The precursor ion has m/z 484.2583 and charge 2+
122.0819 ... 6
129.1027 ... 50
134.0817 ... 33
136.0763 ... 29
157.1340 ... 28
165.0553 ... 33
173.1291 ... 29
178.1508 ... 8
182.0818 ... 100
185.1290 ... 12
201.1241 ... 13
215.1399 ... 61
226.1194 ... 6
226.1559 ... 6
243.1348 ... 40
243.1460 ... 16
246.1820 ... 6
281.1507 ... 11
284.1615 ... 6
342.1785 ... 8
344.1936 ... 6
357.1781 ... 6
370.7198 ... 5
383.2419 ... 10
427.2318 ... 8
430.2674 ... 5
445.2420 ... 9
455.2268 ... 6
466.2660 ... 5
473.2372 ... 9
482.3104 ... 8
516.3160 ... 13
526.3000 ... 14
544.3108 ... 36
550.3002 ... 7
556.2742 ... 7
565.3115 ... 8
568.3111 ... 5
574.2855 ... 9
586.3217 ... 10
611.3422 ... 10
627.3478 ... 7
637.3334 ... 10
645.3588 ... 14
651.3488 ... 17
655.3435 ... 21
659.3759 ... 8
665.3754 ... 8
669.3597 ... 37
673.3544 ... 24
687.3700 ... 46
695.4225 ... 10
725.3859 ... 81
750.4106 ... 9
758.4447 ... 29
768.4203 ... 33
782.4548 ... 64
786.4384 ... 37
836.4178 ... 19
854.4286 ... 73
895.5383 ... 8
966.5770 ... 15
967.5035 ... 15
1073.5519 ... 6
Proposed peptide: IENKTTVY
Conf.: almost certain
Mods: none | Formula: C43H70N10O15 | Monoisotopic mass: 966.5022 Da | Precursor error: -0.2 ppm | Cleavages seen: 6 of 7 | Protein match: Guanine nucleotide-binding protein-like 3-like protein (GNL3L, Q9NVN8) | Neutral mass: 966.502 Da
Fragment matches:
122.0819 ... 6 "?"
129.1027 ... 50 "?"
134.0817 ... 33 "?"
136.0763 ... 29 "imm(Y)"
157.1340 ... 28 "?"
165.0553 ... 33 "?"
173.1291 ... 29 "int TV-CO"
178.1508 ... 8 "?"
182.0818 ... 100 "y1+"
185.1290 ... 12 "?"
201.1241 ... 13 "int TV"
215.1399 ... 61 "a2+"
226.1194 ... 6 "?"
226.1559 ... 6 "?"
243.1348 ... 40 "b2+"
243.1460 ... 16 "int NK"
246.1820 ... 6 "?"
281.1507 ... 11 "y2+"
284.1615 ... 6 "?"
342.1785 ... 8 "?"
344.1936 ... 6 "int NKT"
357.1781 ... 6 "b3+"
370.7198 ... 5 "?"
383.2419 ... 10 "?"
427.2318 ... 8 "?"
430.2674 ... 5 "int KTTV"
445.2420 ... 9 "int NKTT"
455.2268 ... 6 "?"
466.2660 ... 5 "?"
473.2372 ... 9 "int ENKT"
482.3104 ... 8 "?"
516.3160 ... 13 "?"
526.3000 ... 14 "?"
544.3108 ... 36 "?"
550.3002 ... 7 "?"
556.2742 ... 7 "?"
565.3115 ... 8 "?"
568.3111 ... 5 "b5-H2O+"
574.2855 ... 9 "?"
586.3217 ... 10 "b5+"
611.3422 ... 10 "y5+"
627.3478 ... 7 "?"
637.3334 ... 10 "?"
645.3588 ... 14 "?"
651.3488 ... 17 "?"
655.3435 ... 21 "?"
659.3759 ... 8 "a6+"
665.3754 ... 8 "?"
669.3597 ... 37 "b6-H2O+"
673.3544 ... 24 "?"
687.3700 ... 46 "b6+"
695.4225 ... 10 "?"
725.3859 ... 81 "y6+"
750.4106 ... 9 "?"
758.4447 ... 29 "a7+"
768.4203 ... 33 "b7-H2O+"
782.4548 ... 64 "?"
786.4384 ... 37 "b7+"
836.4178 ... 19 "y7-H2O+"
854.4286 ... 73 "y7+"
895.5383 ... 8 "?"
966.5770 ... 15 "?"
967.5035 ... 15 "?"
1073.5519 ... 6 "?"

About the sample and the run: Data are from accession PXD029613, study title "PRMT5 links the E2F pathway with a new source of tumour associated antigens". The sample material stems from Homo sapiens. The sample: strain: HCT116; material: colon cancer cells. Prep note: protease digestion skipped. Mass spectrometer used: Orbitrap Fusion Lumos.